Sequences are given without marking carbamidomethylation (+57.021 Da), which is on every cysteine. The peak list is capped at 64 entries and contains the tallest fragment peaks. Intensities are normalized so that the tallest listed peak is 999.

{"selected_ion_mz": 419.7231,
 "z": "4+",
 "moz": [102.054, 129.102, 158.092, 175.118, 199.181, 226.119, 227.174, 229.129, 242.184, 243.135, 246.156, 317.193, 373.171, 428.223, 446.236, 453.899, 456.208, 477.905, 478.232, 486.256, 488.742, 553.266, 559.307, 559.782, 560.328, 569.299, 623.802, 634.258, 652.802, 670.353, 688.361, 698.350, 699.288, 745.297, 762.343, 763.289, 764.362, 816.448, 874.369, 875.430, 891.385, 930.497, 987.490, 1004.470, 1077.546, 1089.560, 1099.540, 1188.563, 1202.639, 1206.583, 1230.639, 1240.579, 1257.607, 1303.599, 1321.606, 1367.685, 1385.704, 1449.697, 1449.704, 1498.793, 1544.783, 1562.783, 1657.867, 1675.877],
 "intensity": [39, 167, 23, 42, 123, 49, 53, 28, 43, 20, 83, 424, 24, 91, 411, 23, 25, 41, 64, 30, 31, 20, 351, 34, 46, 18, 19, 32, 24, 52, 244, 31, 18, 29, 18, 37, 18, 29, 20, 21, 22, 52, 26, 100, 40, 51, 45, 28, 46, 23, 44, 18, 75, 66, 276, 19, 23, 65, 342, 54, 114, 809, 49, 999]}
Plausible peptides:
* ILKDEM[Oxidation]NKEIEAAR	0.99
PTMs: oxidation on M6 | Error: +1.3 ppm | Explained intensity: 71% | Precursor neutral mass: 1674.863 Da | Stretches of unproven order: E5-M6, N7-K8, E9-I10
Explained peaks: 175.118 -> y1, 246.156 -> y2, 317.193 -> y3, 446.236 -> y4, 688.361 -> y6, 930.497 -> y8, 1206.583 -> y10, 1321.606 -> y11, 1449.697 -> y12, 1562.783 -> y13, 227.174 -> b2, 1230.639 -> b10, 453.899 -> b11+++, 158.092 -> y1-NH3, 229.129 -> y2-NH3, 428.223 -> y4-H2O, 670.353 -> y6-H2O, 1188.563 -> y10-H2O, 1257.607 -> y11-CH4SO, 1303.599 -> y11-H2O, 1385.704 -> y12-CH4SO, 1498.793 -> y13-CH4SO, 1544.783 -> y13-H2O, 1099.540 -> b9-H2O, 199.181 -> a2, 1202.639 -> a10, 1675.877 -> prec, 242.184 -> internal-LK, 243.135 -> internal-EI, 373.171 -> internal-KDE, 486.256 -> internal-LKDE, 102.054 -> E immonium

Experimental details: The biological source of the sample is Sus scrofa domesticus. Enzyme: trypsin. Instrument = TripleTOF 5600.